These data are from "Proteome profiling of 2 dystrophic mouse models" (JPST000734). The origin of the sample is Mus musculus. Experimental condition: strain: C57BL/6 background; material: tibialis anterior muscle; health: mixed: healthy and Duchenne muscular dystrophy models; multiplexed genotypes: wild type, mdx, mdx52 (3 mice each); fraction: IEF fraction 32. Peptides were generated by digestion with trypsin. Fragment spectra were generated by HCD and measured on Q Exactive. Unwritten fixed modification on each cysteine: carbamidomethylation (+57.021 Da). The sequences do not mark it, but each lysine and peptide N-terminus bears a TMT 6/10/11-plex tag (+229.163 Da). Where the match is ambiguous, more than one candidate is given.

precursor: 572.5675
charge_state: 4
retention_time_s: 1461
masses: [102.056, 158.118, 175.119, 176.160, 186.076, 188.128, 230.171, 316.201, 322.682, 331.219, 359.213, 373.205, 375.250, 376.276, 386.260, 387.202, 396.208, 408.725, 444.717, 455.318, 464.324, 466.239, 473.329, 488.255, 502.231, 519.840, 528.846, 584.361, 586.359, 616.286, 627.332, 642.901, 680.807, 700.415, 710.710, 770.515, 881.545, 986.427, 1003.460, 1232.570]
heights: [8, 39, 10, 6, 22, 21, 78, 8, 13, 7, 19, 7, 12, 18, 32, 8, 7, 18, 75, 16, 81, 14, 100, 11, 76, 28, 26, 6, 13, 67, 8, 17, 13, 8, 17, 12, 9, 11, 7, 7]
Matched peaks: 376.276 -> y_1 | 473.329 -> y_2 | 464.324 -> y_4(2+) | 528.846 -> y_5(2+) | 586.359 -> y_6(2+) | 642.901 -> y_7(2+) | 700.415 -> y_8(2+) | 359.213 -> b_1 | 488.255 -> b_2 | 322.682 -> b_3(2+) | 387.202 -> b_4(2+) | 444.717 -> b_5(2+) | 1003.460 -> b_6 | 502.231 -> b_6(2+) | 616.286 -> b_8(2+) | 680.807 -> b_9(2+) | 455.318 -> y_2-H2O | 519.840 -> y_5-H2O(2+) | 627.332 -> b_3-NH3 | 986.427 -> b_6-NH3 | 331.219 -> a_1 | 584.361 -> int(EPK) | 102.056 -> immonium E | 230.171 -> intact tag
Assignment: EEREDDIDEPKPK
Conf.: very high, 99%
Error: +4.2 ppm
Intensity explained: 75%
Bond coverage: 11 of 12
Species: Mus musculus
Observed mass: 2286.241 Da